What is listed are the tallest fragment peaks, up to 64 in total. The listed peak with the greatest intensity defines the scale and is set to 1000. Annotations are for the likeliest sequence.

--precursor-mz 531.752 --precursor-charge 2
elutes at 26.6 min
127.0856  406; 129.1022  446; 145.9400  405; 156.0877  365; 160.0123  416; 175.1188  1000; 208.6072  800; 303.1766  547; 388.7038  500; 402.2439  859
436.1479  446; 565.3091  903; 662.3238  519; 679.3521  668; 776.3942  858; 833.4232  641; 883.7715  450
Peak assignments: 175.1188 -> y1 | 303.1766 -> y2 | 388.7038 -> y6++ | 402.2439 -> y3 | 565.3091 -> y4 | 662.3238 -> y5-NH3 | 679.3521 -> y5 | 776.3942 -> y6 | 833.4232 -> y7
Candidate sequences:
1. DNGPNYVQR | 0.99
Modified residues: none; Bond coverage: 7 of 8

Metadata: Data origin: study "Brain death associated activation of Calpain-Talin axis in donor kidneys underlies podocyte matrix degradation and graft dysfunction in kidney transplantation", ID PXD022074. Sample species: Homo sapiens. Recorded for this sample: run type: fraction series; material: kidney cortex biopsy, pooled; fraction: gel slice 02. Enzymatic digestion was performed using trypsin. Instrument for these spectra: Q Exactive HF.